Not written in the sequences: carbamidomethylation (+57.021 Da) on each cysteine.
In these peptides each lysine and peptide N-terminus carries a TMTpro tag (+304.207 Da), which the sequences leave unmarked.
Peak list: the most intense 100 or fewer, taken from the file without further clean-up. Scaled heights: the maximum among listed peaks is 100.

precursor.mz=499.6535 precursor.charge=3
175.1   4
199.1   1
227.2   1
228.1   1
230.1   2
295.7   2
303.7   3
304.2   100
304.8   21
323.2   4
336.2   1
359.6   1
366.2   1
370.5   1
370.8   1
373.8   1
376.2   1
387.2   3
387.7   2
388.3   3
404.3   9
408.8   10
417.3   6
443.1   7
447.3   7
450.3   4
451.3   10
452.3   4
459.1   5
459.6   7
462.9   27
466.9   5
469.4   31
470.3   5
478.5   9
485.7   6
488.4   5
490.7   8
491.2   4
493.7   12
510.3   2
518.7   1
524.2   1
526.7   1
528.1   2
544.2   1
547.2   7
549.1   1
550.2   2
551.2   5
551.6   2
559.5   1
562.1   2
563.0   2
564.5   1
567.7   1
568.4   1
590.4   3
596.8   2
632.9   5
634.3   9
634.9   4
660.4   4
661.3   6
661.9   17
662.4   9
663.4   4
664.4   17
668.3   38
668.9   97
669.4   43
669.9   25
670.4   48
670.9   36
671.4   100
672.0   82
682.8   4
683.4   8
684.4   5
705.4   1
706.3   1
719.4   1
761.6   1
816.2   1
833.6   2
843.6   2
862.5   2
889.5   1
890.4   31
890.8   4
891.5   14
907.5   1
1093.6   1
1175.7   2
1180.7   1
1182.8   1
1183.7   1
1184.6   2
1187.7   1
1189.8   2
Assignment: VFLPEKR (0.95)
Modified residues: only the fixed ones
Elemental formula: C58[13C]14H119N13[15N]4O16
Precursor mass error: +1.0 ppm
Matched intensity: 22%
Source protein: Putative secreted protein (KY5_0172, A0A291Q0G6)
Taxon: Streptomyces formicae
Measured neutral mass: 1495.939 Da
Residues whose order the peaks leave open: P4-E5
Annotated peaks: 304.2 = y2^2, 890.4 = b5, 664.4 = b3, 661.9 = b6^2, 493.7 = p-H2O^3, 408.8 = y4-NH3^2 or y4-H2O^2, 404.3 = b1, 547.2 = y6^2, 417.3 = y4^2, 551.2 = b2, 175.1 = y1, 590.4 = y2-NH3

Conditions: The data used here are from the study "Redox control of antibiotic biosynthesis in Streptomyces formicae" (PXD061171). In terms of species, the sample is from Streptomyces formicae. Sample conditions: material: whole-cell biomass; medium: SFM agar; time: 5 days growth. The peptides result from digestion with trypsin. Instrument and fragmentation method: Orbitrap Eclipse, CID. Low-resolution MS/MS; allow 0.5 m/z on fragment masses.